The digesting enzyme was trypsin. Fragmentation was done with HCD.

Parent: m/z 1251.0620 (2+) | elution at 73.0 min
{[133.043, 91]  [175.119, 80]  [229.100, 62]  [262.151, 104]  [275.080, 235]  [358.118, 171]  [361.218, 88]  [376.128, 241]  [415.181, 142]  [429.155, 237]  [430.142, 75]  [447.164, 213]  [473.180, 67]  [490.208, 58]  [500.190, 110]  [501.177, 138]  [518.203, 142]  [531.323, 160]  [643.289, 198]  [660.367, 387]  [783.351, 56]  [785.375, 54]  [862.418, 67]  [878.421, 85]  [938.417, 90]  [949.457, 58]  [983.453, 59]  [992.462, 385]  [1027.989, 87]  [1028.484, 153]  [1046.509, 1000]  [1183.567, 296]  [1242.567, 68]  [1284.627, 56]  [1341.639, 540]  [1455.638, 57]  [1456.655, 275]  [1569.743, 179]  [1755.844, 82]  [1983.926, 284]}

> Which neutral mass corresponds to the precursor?
M = (m/z − 1.00728) × 2 = 2500.109 Da.

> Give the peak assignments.
175.12 → y1
262.15 → y2
361.22 → y3
531.32 → y5
660.37 → y6
862.42 → y8
949.46 → y9
1046.51 → y10
1183.57 → y11
1284.63 → y12
1341.64 → y13
1456.66 → y14
1569.74 → y15
785.38 → y15 2+
1755.84 → y16
878.42 → y16 2+
1983.93 → y18
992.46 → y18 2+
1027.99 → y19 2+
275.08 → b2
376.13 → b3
447.16 → b4
518.20 → b5
1028.48 → y10-H2O
983.45 → y18-H2O 2+
358.12 → b3-H2O
429.16 → b4-H2O
430.14 → b4-NH3
500.19 → b5-H2O
501.18 → b5-NH3
133.04 → a1
490.21 → a5
1242.57 → parent-NH3 2+
229.10 → internal PM
415.18 → internal PMW
643.29 → internal PMWLN[+0.9840]

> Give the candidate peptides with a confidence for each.
C[+57.0215]NTAAPMWLN[+0.9840]GTHPSSDEGIVSR
Confidence: 0.99
Could also be: none found

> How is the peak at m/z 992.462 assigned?
You are looking at y18 2+ at m/z 992.462, which corresponds to the last 18 residues (PMWLNGTHPSSDEGIVSR), charge 2+.

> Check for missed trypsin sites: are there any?
Zero missed sites.

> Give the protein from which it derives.
Uromodulin (UMOD, P07911), residues 223 to 245.

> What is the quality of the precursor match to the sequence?
Taking 1251.0628 as the calculated m/z, the error equals -0.7 ppm.